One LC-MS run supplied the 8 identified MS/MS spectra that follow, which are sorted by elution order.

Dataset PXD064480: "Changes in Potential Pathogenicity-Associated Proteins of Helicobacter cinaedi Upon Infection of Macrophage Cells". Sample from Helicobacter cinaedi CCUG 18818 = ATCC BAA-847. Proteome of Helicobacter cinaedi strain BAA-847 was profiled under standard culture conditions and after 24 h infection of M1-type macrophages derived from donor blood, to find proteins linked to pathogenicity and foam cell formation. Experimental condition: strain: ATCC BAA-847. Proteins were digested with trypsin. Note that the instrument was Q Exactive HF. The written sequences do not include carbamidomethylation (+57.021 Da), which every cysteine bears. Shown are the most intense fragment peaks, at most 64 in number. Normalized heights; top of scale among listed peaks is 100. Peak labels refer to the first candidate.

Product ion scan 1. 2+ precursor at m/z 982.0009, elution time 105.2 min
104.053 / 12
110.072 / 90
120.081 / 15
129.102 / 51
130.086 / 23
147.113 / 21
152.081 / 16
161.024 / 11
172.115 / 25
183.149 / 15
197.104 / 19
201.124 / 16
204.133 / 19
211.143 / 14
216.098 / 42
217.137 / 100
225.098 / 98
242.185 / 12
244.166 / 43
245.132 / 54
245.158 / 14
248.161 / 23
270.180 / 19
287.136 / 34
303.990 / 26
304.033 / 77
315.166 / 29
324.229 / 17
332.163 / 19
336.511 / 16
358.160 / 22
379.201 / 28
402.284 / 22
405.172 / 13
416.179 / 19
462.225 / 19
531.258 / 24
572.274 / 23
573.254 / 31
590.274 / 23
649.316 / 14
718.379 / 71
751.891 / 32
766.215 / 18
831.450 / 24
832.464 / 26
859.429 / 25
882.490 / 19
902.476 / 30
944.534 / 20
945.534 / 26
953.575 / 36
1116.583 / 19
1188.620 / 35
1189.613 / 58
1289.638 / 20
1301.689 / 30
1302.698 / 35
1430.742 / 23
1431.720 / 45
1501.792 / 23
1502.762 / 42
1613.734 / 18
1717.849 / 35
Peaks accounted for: imm(M) (104.053), y1-18 (129.102), y1-17 (130.086), y1 (147.113), y2 (204.133), a2 (217.137), b2 (245.132), SQA internal (287.136), y3-18 (315.166), b3 (332.163), EID internal (358.160), SQAE internal (416.179), y4 (462.225), b5 (531.258), y5-18 (572.274), y5-17 (573.254), y5 (590.274), y6 (718.379), y7 (831.450), y8 (944.534), y8 M+1 (945.534), y10 (1188.620), y10 M+1 (1189.613), y11 (1301.689), y11 M+1 (1302.698), y12 (1430.742), y13 (1501.792)
Possible sequences:
* MLSQAEIDELIKQEEGK as its M+2 isotope (secure, 98%)
Elemental formula: C83H141N21O31S | Theoretical neutral mass: 1959.9823 Da | Backbone bonds with an ion: 13 of 16 | Protein match: Lipoprotein (HCBAA847_0805, A0AAI8MM05) | Protein positions: 84-100 | Precursor neutral mass: 1961.987 Da (M+2 peak)

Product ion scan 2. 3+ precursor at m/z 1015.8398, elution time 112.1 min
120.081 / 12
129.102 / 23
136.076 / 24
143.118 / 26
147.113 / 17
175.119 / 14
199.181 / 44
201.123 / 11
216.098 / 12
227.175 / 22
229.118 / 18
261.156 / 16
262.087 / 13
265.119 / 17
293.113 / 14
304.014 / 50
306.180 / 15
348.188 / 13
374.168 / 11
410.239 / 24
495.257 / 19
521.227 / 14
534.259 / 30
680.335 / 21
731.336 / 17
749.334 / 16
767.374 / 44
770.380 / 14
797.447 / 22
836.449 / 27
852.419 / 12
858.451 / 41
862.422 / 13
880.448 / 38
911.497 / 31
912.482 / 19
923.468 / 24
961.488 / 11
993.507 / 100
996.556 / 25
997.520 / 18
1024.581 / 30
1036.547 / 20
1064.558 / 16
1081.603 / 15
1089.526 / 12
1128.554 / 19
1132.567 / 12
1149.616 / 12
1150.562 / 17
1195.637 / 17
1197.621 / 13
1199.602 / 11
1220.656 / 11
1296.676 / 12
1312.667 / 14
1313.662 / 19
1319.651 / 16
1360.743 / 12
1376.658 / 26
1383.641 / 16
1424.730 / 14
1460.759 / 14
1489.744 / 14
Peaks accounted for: imm(F) (120.081), y1-18 (129.102), imm(Y) (136.076), y1 (147.113), y2 (261.156), y3 (348.188), GNTT internal (374.168), y4 (495.257), y6 (680.335), y7 (767.374), b7 (797.447), y8 (880.448), b8 (911.497), b9 (1024.581), y10 (1064.558), b10 (1081.603), b11 (1195.637), b12 (1296.676), y13-64 (1319.651), y13 (1383.641)
Possible sequences:
* RLIEGLDNIGNTTTYN[Deamidated]GM[Oxidation]ALLSGQFSNK as its M+1 isotope (probable, 90%)
Elemental formula: C130H210N36O46S | Theoretical neutral mass: 3043.4921 Da | Backbone bonds with an ion: 15 of 27 | Protein match: Flagellin (flaA_1, A0AAI8MLL7) | Protein positions: 118-145 | Precursor neutral mass: 3044.498 Da (M+1 peak)

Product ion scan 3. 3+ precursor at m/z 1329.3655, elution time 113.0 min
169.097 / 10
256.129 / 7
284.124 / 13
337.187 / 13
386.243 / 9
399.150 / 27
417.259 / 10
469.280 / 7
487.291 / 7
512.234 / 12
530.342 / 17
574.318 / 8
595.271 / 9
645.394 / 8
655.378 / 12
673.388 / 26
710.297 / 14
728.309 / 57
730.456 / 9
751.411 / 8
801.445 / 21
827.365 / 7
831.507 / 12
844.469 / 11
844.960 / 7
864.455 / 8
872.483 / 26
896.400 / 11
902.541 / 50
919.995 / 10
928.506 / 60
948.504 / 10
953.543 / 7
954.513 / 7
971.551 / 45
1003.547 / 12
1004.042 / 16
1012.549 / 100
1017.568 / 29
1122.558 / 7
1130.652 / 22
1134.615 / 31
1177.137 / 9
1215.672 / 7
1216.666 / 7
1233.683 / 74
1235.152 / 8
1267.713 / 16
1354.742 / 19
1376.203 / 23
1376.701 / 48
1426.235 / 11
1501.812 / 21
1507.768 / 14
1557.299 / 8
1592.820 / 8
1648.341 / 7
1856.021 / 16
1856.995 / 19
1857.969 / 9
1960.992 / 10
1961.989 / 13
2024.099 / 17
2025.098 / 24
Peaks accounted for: b2-17 (169.097), b3-17 (256.129), PAD internal (284.124), PAPA internal (337.187), b4 (386.243), PADD internal (399.150), y3 (417.259), b5-18 (469.280), b5 (487.291), PADDL internal (512.234), y4 (530.342), b6 (574.318), a7 (645.394), b7-18 (655.378), b7 (673.388), y6 (730.456), y13^2+ (751.411), b8 (801.445), y7 (831.507), y15^2+ (844.469), b17-17^2+ (864.455), b9 (872.483), y8 (902.541), y17-17^2+ (919.995), y17^2+ (928.506), b10-18 (953.543), b10 (971.551), y19-18^2+ (1003.547), y19-17^2+ (1004.042), y19^2+ (1012.549), y9 (1017.568), y10 (1130.652), b11 (1134.615), y22^2+ (1177.137), b12-18 (1215.672), b12-17 (1216.666), b12 (1233.683), y11 (1267.713), y12 (1354.742), y26^2+ (1376.203), y26^2+ M+1 (1376.701), y13 (1501.812), y17 (1856.021), b19 (1960.992), b19 M+1 (1961.989), y19 (2024.099), y19 M+1 (2025.098)
Possible sequences:
* KGSITSVQAVYVPADDLTDPAPASVFSHLDATTVLNRK as its M+2 isotope (secure, 99%)
Elemental formula: C176H283N47O58 | Theoretical neutral mass: 3983.0640 Da | Backbone bonds with an ion: 23 of 37 | Protein match: ATP synthase subunit beta (atpD, A0AAI8QH18) | Protein positions: 291-328 | Precursor neutral mass: 3985.075 Da (M+2 peak)

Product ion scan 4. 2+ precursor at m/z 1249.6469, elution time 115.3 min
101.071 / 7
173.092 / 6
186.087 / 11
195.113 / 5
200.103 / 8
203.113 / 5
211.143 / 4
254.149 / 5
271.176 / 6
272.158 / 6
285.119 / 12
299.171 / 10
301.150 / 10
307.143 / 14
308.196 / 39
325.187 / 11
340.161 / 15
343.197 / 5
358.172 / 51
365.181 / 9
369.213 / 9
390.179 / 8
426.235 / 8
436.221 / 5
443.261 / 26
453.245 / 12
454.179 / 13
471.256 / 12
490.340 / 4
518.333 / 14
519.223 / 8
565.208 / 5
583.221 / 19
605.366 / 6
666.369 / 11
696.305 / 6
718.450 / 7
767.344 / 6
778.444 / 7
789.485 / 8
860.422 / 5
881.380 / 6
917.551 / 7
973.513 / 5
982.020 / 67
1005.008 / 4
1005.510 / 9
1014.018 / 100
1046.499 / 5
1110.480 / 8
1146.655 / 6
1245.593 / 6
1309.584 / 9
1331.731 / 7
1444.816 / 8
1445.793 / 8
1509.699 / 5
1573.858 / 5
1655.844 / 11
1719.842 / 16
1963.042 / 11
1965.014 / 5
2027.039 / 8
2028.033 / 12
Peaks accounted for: imm(Q) (101.071), b2 (173.092), QG internal (186.087), PP internal (195.113), AQ internal (200.103), IP internal (211.143), SLA-18 internal (254.149), SLA internal (272.158), QGI internal (299.171), b3 (301.150), y2 (307.143), IPP internal (308.196), b4-18 (340.161), b4 (358.172), y3-64 (390.179), a5 (443.261), b5-18 (453.245), y3 (454.179), b5 (471.256), PPLPL internal (518.333), y4-64 (519.223), y4-18 (565.208), y4 (583.221), PPLPLS internal (605.366), y5 (696.305), y6 (767.344), b8 (778.444), y15^2+ (860.422), y7 (881.380), y18-64^2+ (982.020), y18-18^2+ (1005.008), y18-17^2+ (1005.510), y18^2+ (1014.018), y9-64 (1046.499), y9 (1110.480), y11-64 (1245.593), y11 (1309.584), y13 (1509.699), y15-64 (1655.844), y15 (1719.842), y18-64 (1963.042), y18 (2027.039), y18 M+1 (2028.033)
Possible sequences:
* TAQGIPPLPLSLAQTQNAIEM[Oxidation]CK as its M+1 isotope (secure, 99%)
Elemental formula: C107H181N29O35S2 | Theoretical neutral mass: 2496.2716 Da | Backbone bonds with an ion: 14 of 22 | Protein match: Aconitate hydratase B (acnB, A0AAI8QH17) | Protein positions: 20-42 | Precursor neutral mass: 2497.279 Da (M+1 peak)

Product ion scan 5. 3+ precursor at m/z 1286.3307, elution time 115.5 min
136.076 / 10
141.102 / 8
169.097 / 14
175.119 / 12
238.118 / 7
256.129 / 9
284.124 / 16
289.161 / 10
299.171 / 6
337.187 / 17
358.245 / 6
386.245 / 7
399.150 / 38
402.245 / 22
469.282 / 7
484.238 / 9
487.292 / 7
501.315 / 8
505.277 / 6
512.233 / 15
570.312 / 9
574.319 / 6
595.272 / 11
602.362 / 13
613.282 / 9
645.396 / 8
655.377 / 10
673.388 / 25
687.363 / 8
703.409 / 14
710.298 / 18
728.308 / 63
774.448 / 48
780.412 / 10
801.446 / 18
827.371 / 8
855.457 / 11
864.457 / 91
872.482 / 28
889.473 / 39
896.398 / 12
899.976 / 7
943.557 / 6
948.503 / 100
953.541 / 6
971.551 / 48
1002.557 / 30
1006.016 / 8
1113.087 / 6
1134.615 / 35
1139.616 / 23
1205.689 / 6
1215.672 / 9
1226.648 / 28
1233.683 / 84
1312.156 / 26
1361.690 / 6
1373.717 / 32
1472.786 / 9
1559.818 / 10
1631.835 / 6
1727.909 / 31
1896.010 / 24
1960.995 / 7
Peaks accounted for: imm(Y) (136.076), b2-17 (169.097), y1 (175.119), b3-17 (256.129), PAD internal (284.124), y2 (289.161), VQA internal (299.171), PAPA internal (337.187), PADD internal (399.150), y3 (402.245), b5-18 (469.282), b5 (487.292), y4 (501.315), PADDL internal (512.233), y10^2+ (570.312), b6 (574.319), y5 (602.362), PADDLT internal (613.282), a7 (645.396), b7-18 (655.377), b7 (673.388), y12^2+ (687.363), y6 (703.409), y7 (774.448), y14^2+ (780.412), b8 (801.446), b9-17 (855.457), y16^2+ (864.457), b9 (872.482), y8 (889.473), y17^2+ (899.976), a10 (943.557), y18^2+ (948.503), b10-18 (953.541), b10 (971.551), y9 (1002.557), y19^2+ (1006.016), y21^2+ (1113.087), b11 (1134.615), y10 (1139.616), a12 (1205.689), b12-18 (1215.672), y11 (1226.648), b12 (1233.683), y25^2+ (1312.156), y26^2+ (1361.690), y12 (1373.717), y13 (1472.786), y14 (1559.818), b16 (1631.835), y16 (1727.909), y18 (1896.010), b19 (1960.995)
Possible sequences:
* KGSITSVQAVYVPADDLTDPAPASVFSHLDATTVLNR as its M+1 isotope (secure, 99%)
Elemental formula: C170H271N45O57 | Theoretical neutral mass: 3854.9690 Da | Backbone bonds with an ion: 27 of 36 | Protein match: ATP synthase subunit beta (atpD, A0AAI8QH18) | Protein positions: 291-327 | Precursor neutral mass: 3855.970 Da (M+1 peak)

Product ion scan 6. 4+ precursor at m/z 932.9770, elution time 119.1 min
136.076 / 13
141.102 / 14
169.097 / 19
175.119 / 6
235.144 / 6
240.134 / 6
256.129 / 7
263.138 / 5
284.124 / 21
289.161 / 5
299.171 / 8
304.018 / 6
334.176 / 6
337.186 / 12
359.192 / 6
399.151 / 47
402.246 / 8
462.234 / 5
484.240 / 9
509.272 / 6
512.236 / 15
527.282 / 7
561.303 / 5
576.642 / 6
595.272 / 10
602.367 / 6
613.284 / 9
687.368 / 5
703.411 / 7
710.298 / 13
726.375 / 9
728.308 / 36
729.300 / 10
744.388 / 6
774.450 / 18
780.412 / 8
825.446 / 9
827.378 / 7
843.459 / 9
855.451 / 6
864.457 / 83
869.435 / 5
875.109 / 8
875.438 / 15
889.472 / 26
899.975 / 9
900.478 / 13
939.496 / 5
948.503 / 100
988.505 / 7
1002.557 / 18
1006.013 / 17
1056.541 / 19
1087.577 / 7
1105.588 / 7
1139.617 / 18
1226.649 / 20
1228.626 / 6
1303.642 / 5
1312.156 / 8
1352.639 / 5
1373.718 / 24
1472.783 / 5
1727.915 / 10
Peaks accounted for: imm(Y) (136.076), PA-28 internal (141.102), PA internal (169.097), y1 (175.119), VY-28 internal (235.144), b3-18 (240.134), PAS internal (256.129), VY internal (263.138), PAD internal (284.124), y2 (289.161), VQA internal (299.171), AVY internal (334.176), PAPA internal (337.186), b4 (359.192), PADD internal (399.151), y3 (402.246), QAVY internal (462.234), PADDL internal (512.236), b6-18 (527.282), y10-18^2+ (561.303), y16^3+ (576.642), y5 (602.367), PADDLT internal (613.284), y12^2+ (687.368), y6 (703.411), b8-18 (726.375), b8 (744.388), y7 (774.450), y14^2+ (780.412), b9-18 (825.446), b9 (843.459), y16-18^2+ (855.451), y16^2+ (864.457), y25^3+ (875.109), y25^3+ M+1 (875.438), y8 (889.472), y17^2+ (899.975), y17^2+ M+1 (900.478), y18-18^2+ (939.496), y18^2+ (948.503), b10-18 (988.505), y9 (1002.557), y19^2+ (1006.013), y20^2+ (1056.541), b11-18 (1087.577), b11 (1105.588), y10 (1139.617), y11 (1226.649), y25-17^2+ (1303.642), y25^2+ (1312.156), y12 (1373.718), y13 (1472.783), y16 (1727.915)
Possible sequences:
* GSITSVQAVYVPADDLTDPAPASVFSHLDATTVLNR as its M+1 isotope (secure, 99%)
Elemental formula: C164H259N43O56 | Theoretical neutral mass: 3726.8741 Da | Backbone bonds with an ion: 22 of 35 | Protein match: ATP synthase subunit beta (atpD, A0AAI8QH18) | Protein positions: 292-327 | Precursor neutral mass: 3727.879 Da (M+1 peak)

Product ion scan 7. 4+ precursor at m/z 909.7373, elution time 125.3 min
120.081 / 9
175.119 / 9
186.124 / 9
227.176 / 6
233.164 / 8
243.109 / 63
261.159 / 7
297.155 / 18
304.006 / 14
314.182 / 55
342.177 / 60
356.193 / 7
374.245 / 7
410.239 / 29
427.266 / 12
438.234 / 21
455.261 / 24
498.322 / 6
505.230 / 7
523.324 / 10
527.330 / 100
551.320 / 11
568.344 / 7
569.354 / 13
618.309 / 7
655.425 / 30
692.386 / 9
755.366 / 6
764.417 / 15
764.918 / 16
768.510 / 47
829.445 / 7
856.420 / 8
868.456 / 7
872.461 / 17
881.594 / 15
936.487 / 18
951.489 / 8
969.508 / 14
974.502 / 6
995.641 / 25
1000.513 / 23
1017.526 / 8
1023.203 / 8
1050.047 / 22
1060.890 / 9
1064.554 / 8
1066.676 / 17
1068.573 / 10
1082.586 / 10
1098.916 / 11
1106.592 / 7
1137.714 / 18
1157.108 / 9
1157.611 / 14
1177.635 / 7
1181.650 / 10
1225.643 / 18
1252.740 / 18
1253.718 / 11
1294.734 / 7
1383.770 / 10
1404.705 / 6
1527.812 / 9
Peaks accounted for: imm(F) (120.081), y1 (175.119), IL internal (227.176), LF-28 internal (233.164), b3 (243.109), LF internal (261.159), a4 (314.182), b4 (342.177), ILF internal (374.245), a5 (427.266), b5-17 (438.234), b5 (455.261), y9^2+ (498.322), FIDE internal (505.230), y5 (527.330), b6-17 (551.320), b6 (568.344), y11^2+ (569.354), y6 (655.425), y13^2+ (692.386), y15^2+ (764.417), y15^2+ M+1 (764.918), y7 (768.510), y17^2+ (872.461), y8 (881.594), y19^2+ (936.487), y9 (995.641), y21^2+ (1000.513), y30^3+ (1023.203), y22^2+ (1050.047), y31^3+ (1060.890), y10 (1066.676), y23^2+ (1106.592), y11 (1137.714), y24^2+ (1157.108), y24^2+ M+1 (1157.611), y25^2+ (1225.643), y12 (1252.740), y13 (1383.770), y15 (1527.812)
Possible sequences:
* AGNVILFIDEIHTIVGAGASEGSMDAANILKPALAR as its M+1 isotope (secure, 99%)
Elemental formula: C160H264N44O50S | Theoretical neutral mass: 3633.9189 Da | Backbone bonds with an ion: 22 of 35 | Protein match: Chaperone protein ClpB (clpA, A0AAI8MLV8) | Protein positions: 269-304 | Precursor neutral mass: 3634.920 Da (M+1 peak)

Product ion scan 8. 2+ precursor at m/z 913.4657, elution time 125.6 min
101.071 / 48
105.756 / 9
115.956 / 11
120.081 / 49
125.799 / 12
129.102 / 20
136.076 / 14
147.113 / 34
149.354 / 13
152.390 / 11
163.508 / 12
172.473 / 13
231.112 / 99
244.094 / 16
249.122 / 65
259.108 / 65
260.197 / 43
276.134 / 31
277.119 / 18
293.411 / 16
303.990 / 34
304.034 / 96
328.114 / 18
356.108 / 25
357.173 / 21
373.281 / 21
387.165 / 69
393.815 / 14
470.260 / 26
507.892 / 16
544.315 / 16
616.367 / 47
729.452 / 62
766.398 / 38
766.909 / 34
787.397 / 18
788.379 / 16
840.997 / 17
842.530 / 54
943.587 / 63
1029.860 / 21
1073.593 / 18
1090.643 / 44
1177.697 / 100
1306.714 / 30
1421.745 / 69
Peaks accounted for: imm(Q) (101.071), imm(F) (120.081), y1-18 (129.102), y1 (147.113), QN[Deamidated] internal (244.094), a2 (249.122), b2-18 (259.108), y2 (260.197), FQ internal (276.134), b2 (277.119), y3 (373.281), b3-18 (387.165), LLNE internal (470.260), y5 (616.367), y6 (729.452), y13-18^2+ (766.398), y13-17^2+ (766.909), y7 (842.530), y8 (943.587), y9 (1090.643), y10 (1177.697), y11 (1306.714), y12 (1421.745)
Possible sequences:
* EFQN[Deamidated]ESFTLLNELLK (probable, 90%)
Elemental formula: C83H128N18O28 | Theoretical neutral mass: 1824.9145 Da | Backbone bonds with an ion: 12 of 14 | Precursor neutral mass: 1824.917 Da